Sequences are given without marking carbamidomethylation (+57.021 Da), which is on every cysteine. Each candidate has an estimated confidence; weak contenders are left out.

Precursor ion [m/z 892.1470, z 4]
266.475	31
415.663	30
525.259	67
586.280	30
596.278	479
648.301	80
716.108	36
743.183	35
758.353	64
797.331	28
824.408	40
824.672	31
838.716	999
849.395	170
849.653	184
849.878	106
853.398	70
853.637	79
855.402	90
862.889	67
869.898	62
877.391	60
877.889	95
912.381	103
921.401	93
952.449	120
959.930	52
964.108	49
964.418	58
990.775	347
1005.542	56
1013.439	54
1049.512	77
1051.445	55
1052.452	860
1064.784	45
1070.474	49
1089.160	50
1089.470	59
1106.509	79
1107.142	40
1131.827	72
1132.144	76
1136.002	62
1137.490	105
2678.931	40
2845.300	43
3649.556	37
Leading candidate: SGRGGNFGFGDSRGGGGNFGPGPGSNFRGGSDGYGSGR
Certainty: tentative
Alternative assignments: nothing close
Ion assignments:
* 596.278 = y6
* 912.381 = y10
* 862.889 = y18²⁺
* 1136.002 = y25²⁺
* 838.716 = y27³⁺
* 964.108 = y31³⁺
* 1089.160 = y35³⁺
* 1052.452 = b11
* 648.301 = b13²⁺
* 921.401 = b20²⁺
* 990.775 = b32³⁺
* 1051.445 = y11-NH3
* 1013.439 = y21-NH3²⁺
* 1070.474 = y23-NH3²⁺

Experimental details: This sample is of Homo sapiens origin. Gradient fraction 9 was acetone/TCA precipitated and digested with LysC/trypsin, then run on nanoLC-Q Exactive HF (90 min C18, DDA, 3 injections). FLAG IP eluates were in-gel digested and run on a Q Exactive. Digestion was done with trypsin.